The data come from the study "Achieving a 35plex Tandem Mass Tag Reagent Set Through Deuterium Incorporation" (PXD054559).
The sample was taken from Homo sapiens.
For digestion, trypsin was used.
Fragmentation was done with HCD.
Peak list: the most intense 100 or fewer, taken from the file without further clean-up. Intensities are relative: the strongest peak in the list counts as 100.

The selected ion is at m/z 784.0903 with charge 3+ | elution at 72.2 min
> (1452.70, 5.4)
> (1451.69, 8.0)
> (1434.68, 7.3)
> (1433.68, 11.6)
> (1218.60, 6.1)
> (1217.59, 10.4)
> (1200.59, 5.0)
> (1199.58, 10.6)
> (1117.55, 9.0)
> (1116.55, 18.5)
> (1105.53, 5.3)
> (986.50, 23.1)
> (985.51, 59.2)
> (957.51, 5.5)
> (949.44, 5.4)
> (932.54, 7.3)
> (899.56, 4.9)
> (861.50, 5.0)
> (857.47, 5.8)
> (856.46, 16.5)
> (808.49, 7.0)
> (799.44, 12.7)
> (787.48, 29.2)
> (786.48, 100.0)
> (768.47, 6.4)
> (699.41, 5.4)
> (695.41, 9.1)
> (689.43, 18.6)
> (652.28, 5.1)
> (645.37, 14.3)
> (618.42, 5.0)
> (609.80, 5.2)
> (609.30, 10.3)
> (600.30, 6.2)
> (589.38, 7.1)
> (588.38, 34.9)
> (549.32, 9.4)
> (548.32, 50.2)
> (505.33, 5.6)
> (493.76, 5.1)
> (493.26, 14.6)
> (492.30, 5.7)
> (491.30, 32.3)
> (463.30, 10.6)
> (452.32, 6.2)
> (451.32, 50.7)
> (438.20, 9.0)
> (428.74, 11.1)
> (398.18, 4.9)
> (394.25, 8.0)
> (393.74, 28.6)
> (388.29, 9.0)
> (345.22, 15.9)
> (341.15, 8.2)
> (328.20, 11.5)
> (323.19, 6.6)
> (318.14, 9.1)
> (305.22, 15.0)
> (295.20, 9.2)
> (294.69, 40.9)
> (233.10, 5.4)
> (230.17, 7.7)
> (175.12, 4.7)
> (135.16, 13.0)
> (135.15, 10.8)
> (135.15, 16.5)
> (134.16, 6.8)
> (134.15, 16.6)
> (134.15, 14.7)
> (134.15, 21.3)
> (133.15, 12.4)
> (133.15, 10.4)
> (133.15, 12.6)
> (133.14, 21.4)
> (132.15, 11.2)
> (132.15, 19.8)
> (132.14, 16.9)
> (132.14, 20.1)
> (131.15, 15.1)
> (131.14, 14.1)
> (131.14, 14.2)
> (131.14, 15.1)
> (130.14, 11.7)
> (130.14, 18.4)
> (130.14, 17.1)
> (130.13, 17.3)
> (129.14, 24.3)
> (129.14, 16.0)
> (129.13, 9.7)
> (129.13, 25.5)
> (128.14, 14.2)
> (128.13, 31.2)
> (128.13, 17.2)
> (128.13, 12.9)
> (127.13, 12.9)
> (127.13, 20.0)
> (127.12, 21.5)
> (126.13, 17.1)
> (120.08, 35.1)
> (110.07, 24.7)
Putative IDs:
#1 [TMTpro]-WGPPGGEMTFSIPTHK[TMTpro] - near certain
Modifications: a TMTpro tag on the N-terminus and a TMTpro tag on K16
Chemical formula: C96[13C]14H166N22[15N]4O28S
Calculated monoisotopic mass: 2349.2437 Da
Precursor error: +2.3 ppm
Share of listed intensity explained: 89%
Protein match: Far upstream element-binding protein 2 (KHSRP, Q92945)
Location: 420-435
Taxon: Homo sapiens
Order not fixed by the main ion series: P4-G5, F10-S11
Assigned peaks: 451.32 y1; 588.38 y2; 294.69 y2++; 689.43 y3; 345.22 y3++; 786.48 y4; 393.74 y4++; 899.56 y5; 491.30 b1; 548.32 b2; 645.37 b3; 799.44 b5; 856.46 b6; 985.51 b7; 1116.55 b8; 1217.59 b9; 1451.69 b11; 768.47 y4-H2O; 1199.58 b9-H2O; 1433.68 b11-H2O; 463.30 a1; 957.51 a7; 233.10 int MT; 341.15 int PGGE; 438.20 int PPGGE; 110.07 imm. H; 120.08 imm. F; 305.22 cleaved tag; 126.13 tag reporter; 127.12 tag reporter; 127.13 tag reporter; 127.13 tag reporter; 128.13 tag reporter; 128.13 tag reporter; 128.13 tag reporter; 128.14 tag reporter; 129.13 tag reporter; 129.13 tag reporter; 129.14 tag reporter; 129.14 tag reporter; 130.13 tag reporter; 130.14 tag reporter; 130.14 tag reporter; 130.14 tag reporter; 131.14 tag reporter; 131.14 tag reporter; 131.14 tag reporter; 131.15 tag reporter; 132.14 tag reporter; 132.14 tag reporter; 132.15 tag reporter; 132.15 tag reporter; 133.14 tag reporter; 133.15 tag reporter; 133.15 tag reporter; 133.15 tag reporter; 134.15 tag reporter; 134.15 tag reporter; 134.15 tag reporter; 134.16 tag reporter; 135.15 tag reporter; 135.15 tag reporter; 135.16 tag reporter; 295.20 y2++ iso1; 394.25 y4++ iso1; 452.32 y1 iso1; 492.30 b1 iso1; 549.32 b2 iso1; 589.38 y2 iso1; 787.48 y4 iso1; 857.47 b6 iso1; 986.50 b7 iso1; 1117.55 b8 iso1; 1200.59 b9-H2O iso1; 1218.60 b9 iso1; 1434.68 b11-H2O iso1; 1452.70 b11 iso1